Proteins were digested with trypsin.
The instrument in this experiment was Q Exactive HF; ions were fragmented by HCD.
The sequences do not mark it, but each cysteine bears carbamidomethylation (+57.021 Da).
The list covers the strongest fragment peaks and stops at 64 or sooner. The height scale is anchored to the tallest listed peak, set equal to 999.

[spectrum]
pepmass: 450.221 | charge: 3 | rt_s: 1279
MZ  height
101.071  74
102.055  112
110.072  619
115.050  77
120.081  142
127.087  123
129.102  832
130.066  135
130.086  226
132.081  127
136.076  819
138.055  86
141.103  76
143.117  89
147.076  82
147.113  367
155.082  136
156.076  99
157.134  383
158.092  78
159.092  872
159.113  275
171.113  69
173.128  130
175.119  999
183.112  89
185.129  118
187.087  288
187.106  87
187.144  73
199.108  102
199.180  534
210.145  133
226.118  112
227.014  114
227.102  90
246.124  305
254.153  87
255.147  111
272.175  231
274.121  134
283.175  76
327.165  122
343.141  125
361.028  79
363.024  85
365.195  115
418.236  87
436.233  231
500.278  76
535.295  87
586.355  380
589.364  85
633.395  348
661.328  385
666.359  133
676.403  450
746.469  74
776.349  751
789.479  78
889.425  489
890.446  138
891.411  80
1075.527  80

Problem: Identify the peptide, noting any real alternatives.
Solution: VSSWIDNEKDR (confidence 0.99)

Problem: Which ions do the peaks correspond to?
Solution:
ion	m/z
y1 +R	175.12
y3 +KD	418.24
y5 +NE	661.33
y6 +D	776.35
y7 +I	889.43
y8 +W	1075.53
b2 +VS	187.11
y1-NH3	158.09
a2	159.11
imm E	102.06
imm W	159.09

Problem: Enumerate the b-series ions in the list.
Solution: b2.

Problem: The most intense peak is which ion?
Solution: For m/z 175.119, the assignment is y1: the last residue (R), charge 1+.

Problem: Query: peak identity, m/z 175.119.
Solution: The peak at m/z 175.119 belongs to y1, i.e. the last residue (R), charge 1+.

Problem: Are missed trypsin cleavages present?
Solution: Missed sites: 1, after K9.